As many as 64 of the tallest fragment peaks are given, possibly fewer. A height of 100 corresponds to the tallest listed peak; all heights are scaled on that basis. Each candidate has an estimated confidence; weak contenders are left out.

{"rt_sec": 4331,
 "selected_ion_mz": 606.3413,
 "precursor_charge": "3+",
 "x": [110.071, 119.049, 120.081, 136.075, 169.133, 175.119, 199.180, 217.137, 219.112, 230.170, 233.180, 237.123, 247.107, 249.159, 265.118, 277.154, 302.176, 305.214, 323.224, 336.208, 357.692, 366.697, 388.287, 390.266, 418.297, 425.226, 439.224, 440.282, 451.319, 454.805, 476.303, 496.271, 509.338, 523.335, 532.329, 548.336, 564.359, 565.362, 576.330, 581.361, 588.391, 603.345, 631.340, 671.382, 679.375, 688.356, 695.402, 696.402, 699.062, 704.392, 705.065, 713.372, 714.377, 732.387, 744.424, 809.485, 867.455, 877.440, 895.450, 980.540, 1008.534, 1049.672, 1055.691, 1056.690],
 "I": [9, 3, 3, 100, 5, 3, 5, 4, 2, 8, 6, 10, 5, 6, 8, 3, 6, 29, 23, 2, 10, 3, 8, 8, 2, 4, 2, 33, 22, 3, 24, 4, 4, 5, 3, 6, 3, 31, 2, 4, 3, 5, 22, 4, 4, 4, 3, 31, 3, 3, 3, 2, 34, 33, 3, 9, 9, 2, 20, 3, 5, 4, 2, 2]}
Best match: (tmtpro)-YYTYLIMNK(tmtpro)
Conf.: 99%
Runners-up: none
Theoretical neutral mass: 1816.0090 Da
Share of listed intensity explained: 68%
Backbone bonds with an ion: 7 of 8
Organism: Homo sapiens
Neutral mass: 1816.002 Da
Order not fixed by the main ion series: Y1-Y2
Assigned peaks: 136.075 -> imm(Y); 237.123 -> internal YT-CO; 247.107 -> internal YT-H2O; 249.159 -> internal YL-CO; 265.118 -> internal YT; 277.154 -> internal YL; 305.214 -> tag ion; 440.282 -> a1; 451.319 -> y1; 548.336 -> y2-NH3; 565.362 -> y2; 603.345 -> a2; 631.340 -> b2; 679.375 -> y3-NH3; 696.402 -> y3; 704.392 -> a3; 714.377 -> b3-H2O; 732.387 -> b3; 809.485 -> y4; 867.455 -> a4; 877.440 -> b4-H2O; 895.450 -> b4; 980.540 -> a5; 1008.534 -> b5

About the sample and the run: This sample is of Homo sapiens origin. The proteins underwent trypsin digestion. Spectra were recorded on Orbitrap Exploris 480 using HCD fragmentation.